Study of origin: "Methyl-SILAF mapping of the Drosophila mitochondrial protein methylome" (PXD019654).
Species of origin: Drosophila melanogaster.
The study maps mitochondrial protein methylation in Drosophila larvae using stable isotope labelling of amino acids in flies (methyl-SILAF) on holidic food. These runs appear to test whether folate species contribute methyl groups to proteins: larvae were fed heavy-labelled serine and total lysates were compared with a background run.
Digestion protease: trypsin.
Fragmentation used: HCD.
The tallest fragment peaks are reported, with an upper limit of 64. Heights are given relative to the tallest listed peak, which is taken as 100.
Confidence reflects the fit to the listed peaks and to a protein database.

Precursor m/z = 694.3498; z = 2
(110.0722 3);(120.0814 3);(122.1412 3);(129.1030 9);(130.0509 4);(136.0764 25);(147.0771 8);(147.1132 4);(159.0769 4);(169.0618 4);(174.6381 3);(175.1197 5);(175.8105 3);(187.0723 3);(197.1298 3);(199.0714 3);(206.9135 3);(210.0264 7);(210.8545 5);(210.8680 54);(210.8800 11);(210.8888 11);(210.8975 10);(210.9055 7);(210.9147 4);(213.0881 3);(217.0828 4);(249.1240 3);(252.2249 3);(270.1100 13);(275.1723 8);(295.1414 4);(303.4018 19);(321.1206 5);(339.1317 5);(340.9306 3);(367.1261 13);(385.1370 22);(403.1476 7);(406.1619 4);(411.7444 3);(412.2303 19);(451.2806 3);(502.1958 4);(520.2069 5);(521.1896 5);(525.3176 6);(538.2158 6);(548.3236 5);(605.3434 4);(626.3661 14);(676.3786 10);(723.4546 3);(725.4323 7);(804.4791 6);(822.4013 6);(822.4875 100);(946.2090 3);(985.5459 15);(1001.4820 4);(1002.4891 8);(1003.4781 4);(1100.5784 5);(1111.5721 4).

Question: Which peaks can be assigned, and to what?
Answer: y1 147.1132, y3 275.1723, y4 412.2303, y5 525.3176, y6 626.3661, y7 725.4323, y8 822.4875, y8 2+ 411.7444, y9 985.5459, y10 1100.5784, b2 187.0723, b4 403.1476, y1-H2O 129.1030, y8-H2O 804.4791, b2-H2O 169.0618, b3-H2O 270.1100, b4-H2O 385.1370, a2 159.0769, int(PV) 197.1298, int(TD-H2O) 199.0714, int(TD) 217.0828, int(PVTIH) 548.3236, int(PVTIHG) 605.3434, imm(H) 110.0722, imm(Y) 136.0764

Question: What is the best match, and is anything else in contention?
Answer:
- EGTDYPVTIHGAK [high]

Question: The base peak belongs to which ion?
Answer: m/z 822.4875: y8, the last 8 residues (PVTIHGAK), charge 1+.

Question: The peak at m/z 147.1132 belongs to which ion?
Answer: The peak at m/z 147.1132 comes from y1, that is, the last residue (K), charge 1+.

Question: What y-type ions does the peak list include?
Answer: y1, y3, y4, y5, y6, y7, y8, y9 and y10.

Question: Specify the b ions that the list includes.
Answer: b2 and b4.